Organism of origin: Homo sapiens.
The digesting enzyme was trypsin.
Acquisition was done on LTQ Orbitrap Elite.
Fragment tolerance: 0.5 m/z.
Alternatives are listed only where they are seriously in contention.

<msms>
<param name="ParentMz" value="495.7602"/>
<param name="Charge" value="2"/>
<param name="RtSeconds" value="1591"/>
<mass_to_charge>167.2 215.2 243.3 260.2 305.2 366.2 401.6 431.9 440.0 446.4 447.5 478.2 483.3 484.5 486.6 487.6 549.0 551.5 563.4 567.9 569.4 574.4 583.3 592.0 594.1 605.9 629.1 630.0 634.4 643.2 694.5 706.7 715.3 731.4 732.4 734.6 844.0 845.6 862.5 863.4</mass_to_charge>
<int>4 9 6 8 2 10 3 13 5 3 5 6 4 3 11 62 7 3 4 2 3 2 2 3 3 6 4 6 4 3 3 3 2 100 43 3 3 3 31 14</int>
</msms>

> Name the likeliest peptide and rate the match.
KMPEMNIK (confident)

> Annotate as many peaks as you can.
260.2 → b(2) or y(2)
366.2 → y(6)^2+ or b(6)^2+
431.9 → y(7)^2+
486.6 → parent-18^2+
634.4 → y(5)
731.4 → y(6)
732.4 → y(6) M+1
862.5 → y(7)
863.4 → y(7) M+1

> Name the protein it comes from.
Neuroblast differentiation-associated protein AHNAK (AHNAK, Q09666), residues 807 to 814.